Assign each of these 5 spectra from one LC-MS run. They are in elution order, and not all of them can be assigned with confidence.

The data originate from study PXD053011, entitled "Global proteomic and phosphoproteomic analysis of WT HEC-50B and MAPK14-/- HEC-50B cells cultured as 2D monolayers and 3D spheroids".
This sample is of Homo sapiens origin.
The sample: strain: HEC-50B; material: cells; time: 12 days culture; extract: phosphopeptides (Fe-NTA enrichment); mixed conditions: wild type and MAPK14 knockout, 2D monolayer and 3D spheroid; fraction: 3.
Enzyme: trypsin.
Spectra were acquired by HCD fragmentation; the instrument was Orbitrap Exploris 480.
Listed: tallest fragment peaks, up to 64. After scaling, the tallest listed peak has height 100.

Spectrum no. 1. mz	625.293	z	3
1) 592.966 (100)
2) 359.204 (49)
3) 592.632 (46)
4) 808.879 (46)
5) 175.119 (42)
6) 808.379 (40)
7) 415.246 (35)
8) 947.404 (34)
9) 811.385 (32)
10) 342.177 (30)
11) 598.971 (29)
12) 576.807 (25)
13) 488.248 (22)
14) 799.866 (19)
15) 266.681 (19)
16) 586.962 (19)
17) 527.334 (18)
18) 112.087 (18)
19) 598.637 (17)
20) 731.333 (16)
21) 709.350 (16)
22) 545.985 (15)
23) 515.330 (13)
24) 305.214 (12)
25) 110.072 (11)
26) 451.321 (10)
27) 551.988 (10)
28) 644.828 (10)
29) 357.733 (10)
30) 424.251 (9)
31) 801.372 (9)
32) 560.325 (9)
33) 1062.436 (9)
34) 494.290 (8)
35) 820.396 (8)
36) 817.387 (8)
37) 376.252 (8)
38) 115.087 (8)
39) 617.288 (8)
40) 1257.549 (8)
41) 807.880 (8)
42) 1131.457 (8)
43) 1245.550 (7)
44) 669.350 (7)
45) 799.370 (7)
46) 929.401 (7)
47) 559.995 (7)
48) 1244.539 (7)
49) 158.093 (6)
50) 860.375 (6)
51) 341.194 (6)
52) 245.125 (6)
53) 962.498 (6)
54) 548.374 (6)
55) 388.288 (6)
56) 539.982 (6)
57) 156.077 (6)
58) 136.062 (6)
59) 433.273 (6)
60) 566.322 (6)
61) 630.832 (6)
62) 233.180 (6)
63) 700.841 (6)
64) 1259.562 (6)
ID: [TMTpro]-ARLS[Phospho]DSENEEPSR (near certain)
Protein: E3 ubiquitin-protein ligase RNF169 (RNF169, Q8NCN4)
Position in protein: 244-256
Species: Homo sapiens
Neutral mass: 1872.857 Da
Order not fixed by the main ion series: L3-S4, P11-S12
Peaks accounted for:
1) 592.966 (100) = ?
2) 359.204 (49) = y3
3) 592.632 (46) = parent-H3PO4+++
4) 808.879 (46) = ?
5) 175.119 (42) = y1
6) 808.379 (40) = ?
7) 415.246 (35) = b5-H3PO4++
8) 947.404 (34) = y8
9) 811.385 (32) = ?
10) 342.177 (30) = y3-NH3
11) 598.971 (29) = ?
12) 576.807 (25) = ?
13) 488.248 (22) = y4
14) 799.866 (19) = ?
15) 266.681 (19) = b2++
16) 586.962 (19) = ?
17) 527.334 (18) = ?
18) 112.087 (18) = immonium R-NH3
19) 598.637 (17) = ?
20) 731.333 (16) = y6
21) 709.350 (16) = b10-H3PO4++
22) 545.985 (15) = ?
23) 515.330 (13) = b2-NH3
24) 305.214 (12) = cleaved tag
25) 110.072 (11) = ?
26) 451.321 (10) = ?
27) 551.988 (10) = ?
28) 644.828 (10) = b9-H3PO4++
29) 357.733 (10) = b4-H3PO4++
30) 424.251 (9) = ?
31) 801.372 (9) = ?
32) 560.325 (9) = ?
33) 1062.436 (9) = y9
34) 494.290 (8) = ?
35) 820.396 (8) = ?
36) 817.387 (8) = ?
37) 376.252 (8) = b1
38) 115.087 (8) = ?
39) 617.288 (8) = y5
40) 1257.549 (8) = ?
41) 807.880 (8) = ?
42) 1131.457 (8) = y10-H3PO4
43) 1245.550 (7) = y11-H3PO4 isotope
44) 669.350 (7) = ?
45) 799.370 (7) = ?
46) 929.401 (7) = y8-H2O
47) 559.995 (7) = ?
48) 1244.539 (7) = y11-H3PO4
49) 158.093 (6) = y1-NH3
50) 860.375 (6) = y7
51) 341.194 (6) = y3-H2O
52) 245.125 (6) = y2-NH3
53) 962.498 (6) = ?
54) 548.374 (6) = ?
55) 388.288 (6) = ?
56) 539.982 (6) = ?
57) 156.077 (6) = ?
58) 136.062 (6) = ?
59) 433.273 (6) = ?
60) 566.322 (6) = ?
61) 630.832 (6) = ?
62) 233.180 (6) = ?
63) 700.841 (6) = ?
64) 1259.562 (6) = ?

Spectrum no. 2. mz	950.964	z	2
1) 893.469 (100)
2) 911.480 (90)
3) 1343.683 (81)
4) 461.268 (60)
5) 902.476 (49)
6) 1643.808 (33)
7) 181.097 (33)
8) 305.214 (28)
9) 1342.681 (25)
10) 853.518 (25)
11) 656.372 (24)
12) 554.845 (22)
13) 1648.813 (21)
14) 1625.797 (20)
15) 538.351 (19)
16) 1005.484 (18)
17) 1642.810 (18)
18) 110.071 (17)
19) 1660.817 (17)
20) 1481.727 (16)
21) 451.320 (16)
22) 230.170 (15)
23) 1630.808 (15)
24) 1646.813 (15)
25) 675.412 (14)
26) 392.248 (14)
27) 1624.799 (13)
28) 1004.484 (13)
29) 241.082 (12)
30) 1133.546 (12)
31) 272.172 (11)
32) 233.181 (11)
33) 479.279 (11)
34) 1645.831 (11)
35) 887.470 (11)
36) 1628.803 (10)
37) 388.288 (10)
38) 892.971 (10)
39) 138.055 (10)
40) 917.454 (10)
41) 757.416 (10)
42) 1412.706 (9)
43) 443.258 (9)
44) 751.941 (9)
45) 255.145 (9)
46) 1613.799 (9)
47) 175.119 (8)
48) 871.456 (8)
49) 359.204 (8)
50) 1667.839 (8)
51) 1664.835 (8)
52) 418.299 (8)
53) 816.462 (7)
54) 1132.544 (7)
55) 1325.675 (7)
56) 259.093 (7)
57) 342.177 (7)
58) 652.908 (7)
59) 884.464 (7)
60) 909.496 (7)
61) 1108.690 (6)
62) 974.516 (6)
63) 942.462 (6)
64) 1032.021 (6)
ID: [TMTpro]-SS[Phospho]PLQSC[Carbamidomethyl]TPSLSPR (near certain)
Protein: Adrenocortical dysplasia protein homolog (ACD, Q96AP0)
Position in protein: 338-351
Species: Homo sapiens
Neutral mass: 1899.913 Da
Order not fixed by the main ion series: P3-L4, P9-L11
Peaks accounted for:
1) 893.469 (100) = ?
2) 911.480 (90) = ?
3) 1343.683 (81) = ?
4) 461.268 (60) = b2-H3PO4
5) 902.476 (49) = ?
6) 1643.808 (33) = ?
7) 181.097 (33) = ?
8) 305.214 (28) = cleaved tag
9) 1342.681 (25) = y12
10) 853.518 (25) = ?
11) 656.372 (24) = y6
12) 554.845 (22) = ?
13) 1648.813 (21) = ?
14) 1625.797 (20) = ?
15) 538.351 (19) = ?
16) 1005.484 (18) = ?
17) 1642.810 (18) = ?
18) 110.071 (17) = ?
19) 1660.817 (17) = ?
20) 1481.727 (16) = ?
21) 451.320 (16) = ?
22) 230.170 (15) = ?
23) 1630.808 (15) = ?
24) 1646.813 (15) = ?
25) 675.412 (14) = ?
26) 392.248 (14) = b1
27) 1624.799 (13) = ?
28) 1004.484 (13) = y9
29) 241.082 (12) = ?
30) 1133.546 (12) = ?
31) 272.172 (11) = y2
32) 233.181 (11) = ?
33) 479.279 (11) = ?
34) 1645.831 (11) = ?
35) 887.470 (11) = ?
36) 1628.803 (10) = ?
37) 388.288 (10) = ?
38) 892.971 (10) = ?
39) 138.055 (10) = ?
40) 917.454 (10) = y8
41) 757.416 (10) = y7
42) 1412.706 (9) = ?
43) 443.258 (9) = ?
44) 751.941 (9) = ?
45) 255.145 (9) = y2-NH3
46) 1613.799 (9) = ?
47) 175.119 (8) = y1
48) 871.456 (8) = ?
49) 359.204 (8) = y3
50) 1667.839 (8) = ?
51) 1664.835 (8) = ?
52) 418.299 (8) = ?
53) 816.462 (7) = ?
54) 1132.544 (7) = y10
55) 1325.675 (7) = ?
56) 259.093 (7) = ?
57) 342.177 (7) = y3-NH3
58) 652.908 (7) = ?
59) 884.464 (7) = ?
60) 909.496 (7) = ?
61) 1108.690 (6) = ?
62) 974.516 (6) = ?
63) 942.462 (6) = ?
64) 1032.021 (6) = ?

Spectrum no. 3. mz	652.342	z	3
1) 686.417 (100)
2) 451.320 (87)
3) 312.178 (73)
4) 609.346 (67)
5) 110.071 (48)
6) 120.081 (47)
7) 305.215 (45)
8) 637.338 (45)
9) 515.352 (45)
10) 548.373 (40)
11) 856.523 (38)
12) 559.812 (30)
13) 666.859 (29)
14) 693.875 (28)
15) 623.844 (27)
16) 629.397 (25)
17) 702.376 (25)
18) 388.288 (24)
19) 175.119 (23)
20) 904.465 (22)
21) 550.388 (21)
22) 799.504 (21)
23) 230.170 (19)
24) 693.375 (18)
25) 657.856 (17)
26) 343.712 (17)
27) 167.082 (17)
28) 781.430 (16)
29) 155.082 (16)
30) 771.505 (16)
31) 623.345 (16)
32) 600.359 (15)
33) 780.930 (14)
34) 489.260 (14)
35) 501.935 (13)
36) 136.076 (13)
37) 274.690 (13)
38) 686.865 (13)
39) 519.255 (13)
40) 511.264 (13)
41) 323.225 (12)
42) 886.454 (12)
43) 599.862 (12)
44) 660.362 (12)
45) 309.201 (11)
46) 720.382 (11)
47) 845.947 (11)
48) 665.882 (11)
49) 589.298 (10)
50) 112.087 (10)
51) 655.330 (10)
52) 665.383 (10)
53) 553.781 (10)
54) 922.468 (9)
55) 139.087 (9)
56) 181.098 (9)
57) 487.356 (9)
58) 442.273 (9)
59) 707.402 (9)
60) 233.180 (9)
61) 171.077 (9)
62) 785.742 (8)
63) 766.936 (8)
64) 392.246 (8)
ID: [TMTpro]-PLNGLGPPST[Phospho]PLDHR (very likely); or [TMTpro]-PLNGLGPPS[Phospho]TPLDHR (long shot)
Same sequence; the site is what is uncertain.
Protein: Semaphorin-4B (SEMA4B, Q9NPR2)
Position in protein: 771-785
Species: Homo sapiens
Neutral mass: 1954.004 Da
Order not fixed by the main ion series: P1-L2, P7-T10, P11-D13
Peaks accounted for, taking the likeliest candidate:
1) 686.417 (100) = b4
2) 451.320 (87) = ?
3) 312.178 (73) = y2
4) 609.346 (67) = ?
5) 110.071 (48) = immonium H
6) 120.081 (47) = ?
7) 305.215 (45) = cleaved tag
8) 637.338 (45) = y5
9) 515.352 (45) = b2
10) 548.373 (40) = ?
11) 856.523 (38) = b6
12) 559.812 (30) = ?
13) 666.859 (29) = ?
14) 693.875 (28) = ?
15) 623.844 (27) = ?
16) 629.397 (25) = b3
17) 702.376 (25) = ?
18) 388.288 (24) = ?
19) 175.119 (23) = y1
20) 904.465 (22) = y8-H3PO4
21) 550.388 (21) = ?
22) 799.504 (21) = b5
23) 230.170 (19) = ?
24) 693.375 (18) = ?
25) 657.856 (17) = ?
26) 343.712 (17) = ?
27) 167.082 (17) = ?
28) 781.430 (16) = ?
29) 155.082 (16) = ?
30) 771.505 (16) = a5
31) 623.345 (16) = ?
32) 600.359 (15) = ?
33) 780.930 (14) = ?
34) 489.260 (14) = ?
35) 501.935 (13) = ?
36) 136.076 (13) = ?
37) 274.690 (13) = ?
38) 686.865 (13) = ?
39) 519.255 (13) = ?
40) 511.264 (13) = ?
41) 323.225 (12) = ?
42) 886.454 (12) = ?
43) 599.862 (12) = ?
44) 660.362 (12) = ?
45) 309.201 (11) = ?
46) 720.382 (11) = y6-H3PO4
47) 845.947 (11) = ?
48) 665.882 (11) = ?
49) 589.298 (10) = ?
50) 112.087 (10) = immonium R-NH3
51) 655.330 (10) = ?
52) 665.383 (10) = ?
53) 553.781 (10) = ?
54) 922.468 (9) = ?
55) 139.087 (9) = ?
56) 181.098 (9) = ?
57) 487.356 (9) = a2
58) 442.273 (9) = ?
59) 707.402 (9) = ?
60) 233.180 (9) = ?
61) 171.077 (9) = ?
62) 785.742 (8) = ?
63) 766.936 (8) = ?
64) 392.246 (8) = ?

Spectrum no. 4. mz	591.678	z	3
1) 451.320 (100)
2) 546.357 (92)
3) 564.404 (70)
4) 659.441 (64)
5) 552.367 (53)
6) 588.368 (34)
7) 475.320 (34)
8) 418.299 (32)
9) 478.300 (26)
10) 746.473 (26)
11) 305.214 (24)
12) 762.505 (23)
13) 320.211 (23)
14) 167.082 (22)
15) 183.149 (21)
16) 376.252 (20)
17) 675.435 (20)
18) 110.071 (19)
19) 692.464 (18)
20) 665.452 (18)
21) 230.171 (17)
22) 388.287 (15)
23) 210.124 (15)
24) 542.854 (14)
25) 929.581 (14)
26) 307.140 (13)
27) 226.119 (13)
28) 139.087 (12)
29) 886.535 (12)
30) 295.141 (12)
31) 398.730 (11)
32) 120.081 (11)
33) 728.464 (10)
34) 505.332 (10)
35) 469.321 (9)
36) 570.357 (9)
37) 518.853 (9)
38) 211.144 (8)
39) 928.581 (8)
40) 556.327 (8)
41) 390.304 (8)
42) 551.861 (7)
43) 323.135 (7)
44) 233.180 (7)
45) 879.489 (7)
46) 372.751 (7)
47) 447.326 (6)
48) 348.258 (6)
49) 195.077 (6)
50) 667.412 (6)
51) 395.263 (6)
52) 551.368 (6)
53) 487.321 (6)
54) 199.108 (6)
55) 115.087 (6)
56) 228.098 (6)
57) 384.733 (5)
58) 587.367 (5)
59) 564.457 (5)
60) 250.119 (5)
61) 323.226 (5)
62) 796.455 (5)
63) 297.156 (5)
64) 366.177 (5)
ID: [TMTpro]-AVALSAS[Phospho]PQLK[TMTpro] (near certain)
Protein: DNA topoisomerase 2-binding protein 1 (TOPBP1, Q92547)
Position in protein: 882-892
Species: Homo sapiens
Neutral mass: 1772.012 Da
Order not fixed by the main ion series: A6-S7
Peaks accounted for:
1) 451.320 (100) = y1
2) 546.357 (92) = b3
3) 564.404 (70) = y2
4) 659.441 (64) = b4
5) 552.367 (53) = ?
6) 588.368 (34) = ?
7) 475.320 (34) = b2
8) 418.299 (32) = ?
9) 478.300 (26) = ?
10) 746.473 (26) = b5
11) 305.214 (24) = cleaved tag
12) 762.505 (23) = ?
13) 320.211 (23) = ?
14) 167.082 (22) = ?
15) 183.149 (21) = ?
16) 376.252 (20) = b1
17) 675.435 (20) = y3-NH3
18) 110.071 (19) = ?
19) 692.464 (18) = y3
20) 665.452 (18) = ?
21) 230.171 (17) = ?
22) 388.287 (15) = ?
23) 210.124 (15) = ?
24) 542.854 (14) = ?
25) 929.581 (14) = y6-H3PO4
26) 307.140 (13) = ?
27) 226.119 (13) = int(PQ)
28) 139.087 (12) = ?
29) 886.535 (12) = b7-H3PO4
30) 295.141 (12) = ?
31) 398.730 (11) = ?
32) 120.081 (11) = ?
33) 728.464 (10) = b5-H2O
34) 505.332 (10) = ?
35) 469.321 (9) = ?
36) 570.357 (9) = ?
37) 518.853 (9) = ?
38) 211.144 (8) = ?
39) 928.581 (8) = ?
40) 556.327 (8) = ?
41) 390.304 (8) = ?
42) 551.861 (7) = ?
43) 323.135 (7) = ?
44) 233.180 (7) = ?
45) 879.489 (7) = ?
46) 372.751 (7) = ?
47) 447.326 (6) = a2
48) 348.258 (6) = a1
49) 195.077 (6) = ?
50) 667.412 (6) = ?
51) 395.263 (6) = y4++
52) 551.368 (6) = ?
53) 487.321 (6) = ?
54) 199.108 (6) = ?
55) 115.087 (6) = ?
56) 228.098 (6) = ?
57) 384.733 (5) = ?
58) 587.367 (5) = ?
59) 564.457 (5) = ?
60) 250.119 (5) = ?
61) 323.226 (5) = ?
62) 796.455 (5) = ?
63) 297.156 (5) = ?
64) 366.177 (5) = ?

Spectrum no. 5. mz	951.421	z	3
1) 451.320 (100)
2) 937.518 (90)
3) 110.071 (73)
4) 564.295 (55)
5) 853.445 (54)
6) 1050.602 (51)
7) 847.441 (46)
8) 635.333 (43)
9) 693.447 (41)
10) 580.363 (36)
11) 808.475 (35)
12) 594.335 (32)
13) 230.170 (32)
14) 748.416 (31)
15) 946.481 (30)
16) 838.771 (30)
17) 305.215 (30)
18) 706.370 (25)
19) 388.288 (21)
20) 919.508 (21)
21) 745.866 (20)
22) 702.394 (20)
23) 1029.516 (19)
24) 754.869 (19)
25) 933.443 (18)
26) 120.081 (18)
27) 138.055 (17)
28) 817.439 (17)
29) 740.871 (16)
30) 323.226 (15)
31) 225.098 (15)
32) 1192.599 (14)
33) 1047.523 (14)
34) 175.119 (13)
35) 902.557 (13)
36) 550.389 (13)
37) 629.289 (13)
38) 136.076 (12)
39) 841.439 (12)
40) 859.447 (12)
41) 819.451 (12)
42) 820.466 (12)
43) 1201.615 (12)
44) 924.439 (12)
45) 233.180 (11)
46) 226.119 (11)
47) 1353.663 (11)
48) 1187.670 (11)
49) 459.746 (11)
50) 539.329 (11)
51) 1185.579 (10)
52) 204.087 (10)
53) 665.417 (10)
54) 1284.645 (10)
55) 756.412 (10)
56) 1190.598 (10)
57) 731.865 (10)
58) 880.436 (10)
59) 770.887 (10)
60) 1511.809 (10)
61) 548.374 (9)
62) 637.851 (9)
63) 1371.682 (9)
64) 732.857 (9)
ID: [TMTpro]-GSDALS[Phospho]ETS[Phospho]S[Phospho]VSHIEDLEK[TMTpro] (likely); or [TMTpro]-GSDALS[Phospho]ET[Phospho]SS[Phospho]VSHIEDLEK[TMTpro] (long shot); or [TMTpro]-GSDALSET[Phospho]S[Phospho]S[Phospho]VSHIEDLEK[TMTpro] (long shot)
Same sequence; the site is what is uncertain.
Protein: Pyridoxal-dependent decarboxylase domain-containing protein 1 (PDXDC1, Q6P996)
Position in protein: 713-731
Species: Homo sapiens
Neutral mass: 2851.241 Da
Peaks accounted for, taking the likeliest candidate:
1) 451.320 (100) = y1
2) 937.518 (90) = y5
3) 110.071 (73) = immonium H
4) 564.295 (55) = b3
5) 853.445 (54) = ?
6) 1050.602 (51) = y6
7) 847.441 (46) = ?
8) 635.333 (43) = b4
9) 693.447 (41) = y3
10) 580.363 (36) = y2
11) 808.475 (35) = y4
12) 594.335 (32) = y7++
13) 230.170 (32) = ?
14) 748.416 (31) = b5
15) 946.481 (30) = b7-H3PO4
16) 838.771 (30) = ?
17) 305.215 (30) = cleaved tag
18) 706.370 (25) = ?
19) 388.288 (21) = ?
20) 919.508 (21) = y5-H2O
21) 745.866 (20) = ?
22) 702.394 (20) = ?
23) 1029.516 (19) = ?
24) 754.869 (19) = ?
25) 933.443 (18) = ?
26) 120.081 (18) = ?
27) 138.055 (17) = ?
28) 817.439 (17) = b6-H3PO4
29) 740.871 (16) = ?
30) 323.226 (15) = ?
31) 225.098 (15) = int(SH)
32) 1192.599 (14) = ?
33) 1047.523 (14) = b8-H3PO4
34) 175.119 (13) = ?
35) 902.557 (13) = ?
36) 550.389 (13) = ?
37) 629.289 (13) = ?
38) 136.076 (12) = ?
39) 841.439 (12) = ?
40) 859.447 (12) = ?
41) 819.451 (12) = ?
42) 820.466 (12) = ?
43) 1201.615 (12) = ?
44) 924.439 (12) = ?
45) 233.180 (11) = ?
46) 226.119 (11) = ?
47) 1353.663 (11) = ?
48) 1187.670 (11) = y7
49) 459.746 (11) = ?
50) 539.329 (11) = ?
51) 1185.579 (10) = ?
52) 204.087 (10) = ?
53) 665.417 (10) = ?
54) 1284.645 (10) = ?
55) 756.412 (10) = ?
56) 1190.598 (10) = ?
57) 731.865 (10) = ?
58) 880.436 (10) = ?
59) 770.887 (10) = y10++
60) 1511.809 (10) = ?
61) 548.374 (9) = ?
62) 637.851 (9) = y8++
63) 1371.682 (9) = ?
64) 732.857 (9) = ?